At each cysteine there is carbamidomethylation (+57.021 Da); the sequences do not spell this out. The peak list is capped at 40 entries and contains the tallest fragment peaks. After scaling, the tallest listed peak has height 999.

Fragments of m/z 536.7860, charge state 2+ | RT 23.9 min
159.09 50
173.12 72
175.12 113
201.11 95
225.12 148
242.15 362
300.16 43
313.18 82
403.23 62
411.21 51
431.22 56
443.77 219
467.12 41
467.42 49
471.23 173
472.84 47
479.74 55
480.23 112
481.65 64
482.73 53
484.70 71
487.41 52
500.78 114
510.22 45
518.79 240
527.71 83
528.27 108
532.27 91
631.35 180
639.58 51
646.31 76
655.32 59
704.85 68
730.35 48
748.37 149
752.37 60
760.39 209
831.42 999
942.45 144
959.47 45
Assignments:
y7	831.42
b2	242.15
y6	760.39
b2-NH3	225.12
y8-NH3	942.45
y1	175.12
prec-NH3++	528.27
y4	532.27
b3	313.18
y3	403.23
y8	959.47
internal AEV	300.16
Sequence: LQAEVEEVR (99%)
Modified residues: none; Elemental formula: C45H77N13O17; Monoisotopic mass: 1071.5560 Da; Precursor mass error: +1.3 ppm; Matched intensity: 50%; Observed mass: 1071.557 Da; Residues whose order the peaks leave open: E4-V5, E7-V8

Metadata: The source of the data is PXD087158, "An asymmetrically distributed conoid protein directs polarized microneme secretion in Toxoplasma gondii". This one is from Toxoplasma gondii ME49. The sample: extract: streptavidin enrichment of biotinylated proteins, in-gel tryptic digest. The protein sample was treated with trypsin for digestion.